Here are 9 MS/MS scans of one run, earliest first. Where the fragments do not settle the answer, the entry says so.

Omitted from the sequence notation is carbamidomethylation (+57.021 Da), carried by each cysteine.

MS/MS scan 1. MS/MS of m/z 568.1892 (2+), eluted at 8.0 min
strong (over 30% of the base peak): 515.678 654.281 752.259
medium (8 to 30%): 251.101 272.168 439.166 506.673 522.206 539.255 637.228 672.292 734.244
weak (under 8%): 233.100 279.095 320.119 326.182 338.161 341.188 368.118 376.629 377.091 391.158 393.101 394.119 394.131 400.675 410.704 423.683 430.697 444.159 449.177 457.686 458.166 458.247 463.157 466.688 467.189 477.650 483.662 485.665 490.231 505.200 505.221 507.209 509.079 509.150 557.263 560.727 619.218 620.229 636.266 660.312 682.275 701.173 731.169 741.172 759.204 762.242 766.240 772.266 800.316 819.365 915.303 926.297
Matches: no peptide assigned

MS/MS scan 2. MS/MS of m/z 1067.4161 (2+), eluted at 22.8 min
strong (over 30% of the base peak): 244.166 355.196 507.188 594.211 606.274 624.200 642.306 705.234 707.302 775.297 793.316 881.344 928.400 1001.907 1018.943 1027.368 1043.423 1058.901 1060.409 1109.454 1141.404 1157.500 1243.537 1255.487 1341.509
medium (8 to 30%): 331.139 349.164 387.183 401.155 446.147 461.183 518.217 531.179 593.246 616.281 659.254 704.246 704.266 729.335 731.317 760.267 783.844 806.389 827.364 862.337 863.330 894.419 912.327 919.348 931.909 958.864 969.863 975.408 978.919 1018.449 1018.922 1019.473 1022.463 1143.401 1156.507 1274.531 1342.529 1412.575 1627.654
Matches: unknown

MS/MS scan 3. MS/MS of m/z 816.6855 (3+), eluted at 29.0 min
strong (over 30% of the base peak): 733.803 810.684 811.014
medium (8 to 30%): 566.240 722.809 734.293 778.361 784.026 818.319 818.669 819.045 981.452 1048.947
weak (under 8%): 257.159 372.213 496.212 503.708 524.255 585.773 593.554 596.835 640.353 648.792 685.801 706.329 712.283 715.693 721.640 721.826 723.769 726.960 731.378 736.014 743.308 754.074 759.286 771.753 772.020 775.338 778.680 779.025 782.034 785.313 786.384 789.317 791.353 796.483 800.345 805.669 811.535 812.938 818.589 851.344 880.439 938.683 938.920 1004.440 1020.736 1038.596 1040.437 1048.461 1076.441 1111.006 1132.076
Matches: no confident match

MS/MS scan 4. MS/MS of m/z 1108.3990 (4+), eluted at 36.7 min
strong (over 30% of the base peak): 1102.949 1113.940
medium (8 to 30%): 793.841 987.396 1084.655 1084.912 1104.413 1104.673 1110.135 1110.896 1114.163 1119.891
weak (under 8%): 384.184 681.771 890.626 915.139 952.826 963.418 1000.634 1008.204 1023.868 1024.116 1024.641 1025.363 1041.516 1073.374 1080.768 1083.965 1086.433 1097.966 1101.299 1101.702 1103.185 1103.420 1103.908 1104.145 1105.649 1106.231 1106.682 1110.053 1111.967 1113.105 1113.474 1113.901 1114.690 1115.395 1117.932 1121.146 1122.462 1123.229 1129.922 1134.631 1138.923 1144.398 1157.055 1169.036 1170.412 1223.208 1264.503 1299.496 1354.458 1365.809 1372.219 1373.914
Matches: no peptide assigned

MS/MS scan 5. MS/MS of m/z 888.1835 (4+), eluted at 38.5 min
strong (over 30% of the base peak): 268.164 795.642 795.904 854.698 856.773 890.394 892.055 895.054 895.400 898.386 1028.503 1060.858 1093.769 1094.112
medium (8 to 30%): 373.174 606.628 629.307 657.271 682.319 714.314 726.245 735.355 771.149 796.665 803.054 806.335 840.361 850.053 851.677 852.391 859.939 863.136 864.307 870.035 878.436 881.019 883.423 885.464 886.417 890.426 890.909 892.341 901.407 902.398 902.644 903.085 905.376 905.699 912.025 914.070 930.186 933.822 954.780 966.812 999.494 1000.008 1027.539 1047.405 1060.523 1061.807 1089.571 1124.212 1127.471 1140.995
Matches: unidentified

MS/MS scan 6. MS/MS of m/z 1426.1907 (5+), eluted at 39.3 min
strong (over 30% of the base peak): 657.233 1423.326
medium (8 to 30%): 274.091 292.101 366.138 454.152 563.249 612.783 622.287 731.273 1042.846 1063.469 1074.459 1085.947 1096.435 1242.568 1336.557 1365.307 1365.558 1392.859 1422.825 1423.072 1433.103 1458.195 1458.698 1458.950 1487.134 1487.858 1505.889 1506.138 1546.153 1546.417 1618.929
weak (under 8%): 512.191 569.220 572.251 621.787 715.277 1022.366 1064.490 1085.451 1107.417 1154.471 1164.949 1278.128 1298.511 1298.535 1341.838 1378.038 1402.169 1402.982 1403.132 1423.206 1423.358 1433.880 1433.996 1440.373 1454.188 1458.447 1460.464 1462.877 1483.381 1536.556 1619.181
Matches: no reliable match

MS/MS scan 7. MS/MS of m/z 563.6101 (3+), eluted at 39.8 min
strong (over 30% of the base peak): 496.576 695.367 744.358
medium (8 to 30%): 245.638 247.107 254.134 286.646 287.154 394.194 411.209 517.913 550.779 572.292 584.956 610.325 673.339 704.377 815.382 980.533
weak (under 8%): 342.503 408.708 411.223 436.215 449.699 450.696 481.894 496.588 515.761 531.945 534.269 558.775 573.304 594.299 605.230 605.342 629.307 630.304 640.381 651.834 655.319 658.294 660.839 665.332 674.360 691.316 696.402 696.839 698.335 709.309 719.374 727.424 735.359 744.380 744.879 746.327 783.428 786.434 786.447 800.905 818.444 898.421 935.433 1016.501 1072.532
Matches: unidentified

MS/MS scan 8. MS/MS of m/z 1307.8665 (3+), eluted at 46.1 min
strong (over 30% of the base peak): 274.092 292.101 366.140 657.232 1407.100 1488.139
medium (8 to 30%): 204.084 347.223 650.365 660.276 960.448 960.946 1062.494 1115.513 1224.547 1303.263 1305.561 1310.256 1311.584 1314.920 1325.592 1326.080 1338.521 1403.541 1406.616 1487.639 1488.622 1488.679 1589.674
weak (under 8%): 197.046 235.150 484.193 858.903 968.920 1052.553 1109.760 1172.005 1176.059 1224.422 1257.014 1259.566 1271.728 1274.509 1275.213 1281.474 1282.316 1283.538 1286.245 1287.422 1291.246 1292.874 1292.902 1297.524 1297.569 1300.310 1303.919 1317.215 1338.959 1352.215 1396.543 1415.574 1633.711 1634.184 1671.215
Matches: not identified

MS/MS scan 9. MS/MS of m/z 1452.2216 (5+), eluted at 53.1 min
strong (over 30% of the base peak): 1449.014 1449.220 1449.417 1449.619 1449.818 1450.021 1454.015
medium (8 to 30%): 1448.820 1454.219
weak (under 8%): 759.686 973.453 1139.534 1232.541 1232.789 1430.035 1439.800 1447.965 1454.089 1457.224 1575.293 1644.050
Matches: no reliable match

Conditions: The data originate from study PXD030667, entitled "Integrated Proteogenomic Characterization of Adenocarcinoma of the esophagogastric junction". Derived from Homo sapiens. The protease used was trypsin. Spectrometer: autoflex.